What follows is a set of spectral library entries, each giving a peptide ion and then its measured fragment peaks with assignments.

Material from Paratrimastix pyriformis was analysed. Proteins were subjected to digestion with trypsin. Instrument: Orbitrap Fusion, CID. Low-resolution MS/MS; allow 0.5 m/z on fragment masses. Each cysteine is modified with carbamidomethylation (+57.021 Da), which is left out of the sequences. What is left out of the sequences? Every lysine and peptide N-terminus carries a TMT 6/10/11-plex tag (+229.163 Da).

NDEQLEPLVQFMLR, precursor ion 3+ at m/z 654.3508
243.17	4	?
288.28	7	y2
310.31	3	?
358.67	5	?
376.33	3	?
415.20	29	b5^2
419.27	5	y3
438.46	4	?
471.37	4	?
479.81	36	b6^2
502.29	100	y8^2
503.15	9	?
528.42	9	b7^2
563.53	16	?
566.58	23	y9^2 or y4
584.87	12	b8^2
588.27	6	b3
605.27	6	?
623.44	5	y10^2
634.34	18	b9^2
635.25	4	?
642.60	7	?
645.84	4	?
694.36	15	y5
698.31	3	?
716.37	36	b4
727.33	3	?
755.79	3	?
771.93	19	b11^2
784.60	6	?
793.44	14	y6
829.48	17	b5
837.43	16	b12^2
840.66	5	?
894.06	9	b13^2
914.39	3	?
958.54	54	b6
959.69	7	b6 M+1
1003.77	74	y8
1132.69	3	y9
Est. probability: 99%

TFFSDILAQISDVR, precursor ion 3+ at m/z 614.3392
175.07	6	y1
274.21	17	y2
389.30	36	y3
394.86	12	y7^2
451.29	8	y8^2
456.60	5	?
470.76	21	b6^2
476.27	65	y4
489.45	4	?
518.12	6	?
526.61	8	?
527.35	76	b7^2
531.71	8	?
562.84	94	b8^2
564.94	4	?
583.08	4	?
589.23	26	y5
590.03	5	y5 M+1
596.32	7	?
604.63	5	?
605.26	4	?
626.82	16	b9^2
628.09	4	?
674.53	4	?
683.48	100	b10^2
717.33	30	y6
718.18	6	y6 M+1
726.82	53	b11^2
727.80	6	?
771.03	7	?
784.40	6	b12^2
788.45	25	y7
827.57	16	b5
833.98	26	b13^2
834.97	5	?
901.68	8	y8
940.56	35	b6
941.73	5	b6 M+1
1053.69	13	b7
1124.63	5	b8
Est. probability: 99%

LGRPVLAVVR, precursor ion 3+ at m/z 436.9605
158.12	14	y1-NH3
175.17	50	y1
229.22	9	?
230.27	12	?
264.72	8	?
278.73	52	b3^2
318.82	12	?
343.37	8	b1
373.29	8	y3
400.29	11	b2
401.38	8	?
417.30	19	?
419.35	9	?
427.78	18	?
430.86	8	?
444.36	18	y4
468.84	21	b7^2
483.85	9	y9^2
504.50	14	?
513.42	19	?
514.36	24	?
518.48	72	b8^2
539.42	17	b3-NH3
540.36	14	?
553.86	13	?
557.37	28	y5
567.93	67	b9^2
577.07	100	?
626.40	17	?
627.42	42	?
643.40	15	?
697.36	14	?
698.52	50	?
714.45	12	?
715.49	15	?
716.47	12	?
717.49	30	?
718.62	32	?
735.39	10	?
753.58	38	y7
Est. probability: 99%